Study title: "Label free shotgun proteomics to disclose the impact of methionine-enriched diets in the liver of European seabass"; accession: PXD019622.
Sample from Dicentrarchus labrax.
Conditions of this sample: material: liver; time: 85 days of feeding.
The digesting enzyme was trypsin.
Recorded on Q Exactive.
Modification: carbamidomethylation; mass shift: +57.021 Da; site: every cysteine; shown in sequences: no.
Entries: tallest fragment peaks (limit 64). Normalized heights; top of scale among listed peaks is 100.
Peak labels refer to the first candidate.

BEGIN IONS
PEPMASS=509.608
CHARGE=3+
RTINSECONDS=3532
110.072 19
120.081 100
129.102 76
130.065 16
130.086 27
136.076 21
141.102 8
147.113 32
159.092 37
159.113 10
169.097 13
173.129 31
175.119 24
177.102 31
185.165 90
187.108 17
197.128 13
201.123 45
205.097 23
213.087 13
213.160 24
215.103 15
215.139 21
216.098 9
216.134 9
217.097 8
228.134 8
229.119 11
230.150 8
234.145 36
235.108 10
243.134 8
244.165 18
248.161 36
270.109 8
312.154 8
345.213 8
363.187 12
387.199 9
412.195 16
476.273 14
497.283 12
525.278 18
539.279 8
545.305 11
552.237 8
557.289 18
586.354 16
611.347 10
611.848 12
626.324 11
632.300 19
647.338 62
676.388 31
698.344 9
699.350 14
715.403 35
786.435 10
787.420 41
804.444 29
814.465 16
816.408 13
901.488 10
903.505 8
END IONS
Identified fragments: 147.113 [y1], 234.145 [y2], 715.403 [y6], 901.488 [y7], 412.195 [b4], 525.278 [b5], 626.324 [b6], 647.338 [b11²⁺], 129.102 [y1-H2O], 130.086 [y1-NH3], 216.134 [y2-H2O], 215.103 [y4-NH3²⁺], 497.283 [a5], 159.092 [imm. W]
Assignment: RN[-17.0265]GTITWLRPDSK, probability 0.70; else something unlisted, probability 0.30